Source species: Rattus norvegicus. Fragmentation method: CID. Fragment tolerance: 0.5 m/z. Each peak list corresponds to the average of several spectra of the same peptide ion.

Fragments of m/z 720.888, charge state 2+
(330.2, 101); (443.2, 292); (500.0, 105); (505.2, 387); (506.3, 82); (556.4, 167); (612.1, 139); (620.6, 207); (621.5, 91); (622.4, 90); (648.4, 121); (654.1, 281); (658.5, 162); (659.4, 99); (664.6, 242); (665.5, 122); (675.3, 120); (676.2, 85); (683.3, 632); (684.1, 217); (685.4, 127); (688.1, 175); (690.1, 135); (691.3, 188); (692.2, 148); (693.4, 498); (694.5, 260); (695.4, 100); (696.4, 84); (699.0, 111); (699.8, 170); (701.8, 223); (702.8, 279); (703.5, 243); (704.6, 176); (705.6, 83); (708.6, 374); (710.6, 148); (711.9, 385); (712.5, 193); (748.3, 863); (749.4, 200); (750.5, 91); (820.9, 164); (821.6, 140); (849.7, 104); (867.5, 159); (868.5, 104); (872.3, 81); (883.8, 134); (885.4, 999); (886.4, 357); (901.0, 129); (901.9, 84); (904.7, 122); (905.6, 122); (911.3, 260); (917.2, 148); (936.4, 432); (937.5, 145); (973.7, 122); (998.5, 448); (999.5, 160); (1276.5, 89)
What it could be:
- ISEILHGADGTSIK (confident)
Modifications: none
Monoisotopic mass: 1439.7620 Da
Organism: Rattus norvegicus
Residues the ladder does not order: I1-I4, A8-D9, G10-K14
Ion assignments: 885.4 -> y9+ | 748.3 -> y8+ | 693.4 -> b6+ | 998.5 -> y10+ | 936.4 -> b9+ | 505.2 -> y5+ | 711.9 -> p-H2O++ | 886.4 -> y9+ isotope | 443.2 -> b4+ | 694.5 -> b6+ isotope | 749.4 -> y8+ isotope | 691.3 -> y7+ | 556.4 -> b5+ or y11++ | 999.5 -> y10+ isotope | 937.5 -> b9+ isotope | 675.3 -> b6-H2O+ | 330.2 -> b3+ or y3-NH3+ | 506.3 -> y5+ isotope